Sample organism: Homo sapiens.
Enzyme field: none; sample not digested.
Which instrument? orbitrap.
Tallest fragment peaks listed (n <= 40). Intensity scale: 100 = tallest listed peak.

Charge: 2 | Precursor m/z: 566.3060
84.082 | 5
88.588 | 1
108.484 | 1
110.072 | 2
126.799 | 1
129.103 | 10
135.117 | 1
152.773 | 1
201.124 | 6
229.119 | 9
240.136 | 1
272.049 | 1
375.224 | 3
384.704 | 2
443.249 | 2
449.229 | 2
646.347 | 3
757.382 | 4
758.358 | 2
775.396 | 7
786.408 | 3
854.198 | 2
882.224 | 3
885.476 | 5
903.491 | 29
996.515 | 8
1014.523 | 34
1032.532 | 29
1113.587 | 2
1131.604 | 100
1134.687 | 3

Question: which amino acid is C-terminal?
V = valine.

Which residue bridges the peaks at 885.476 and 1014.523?
Taking the difference yields 129.047, in agreement with glutamate (E), residue mass 129.043.

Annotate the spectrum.
- 1131.604: parent
- 1014.523: b8
- 903.491: y7
- 1032.532: y8
- 229.119: b2
- 996.515: b8-H2O
- 775.396: y6
- 201.124: a2
- 885.476: b7
- 84.082: imm K-NH3
- 757.382: b6
- 646.347: y5
- 375.224: y3

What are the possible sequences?
VEKERDKEV, probability 99%

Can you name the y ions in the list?
y3, y5, y6, y7 and y8.

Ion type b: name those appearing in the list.
b2, b6, b7 and b8.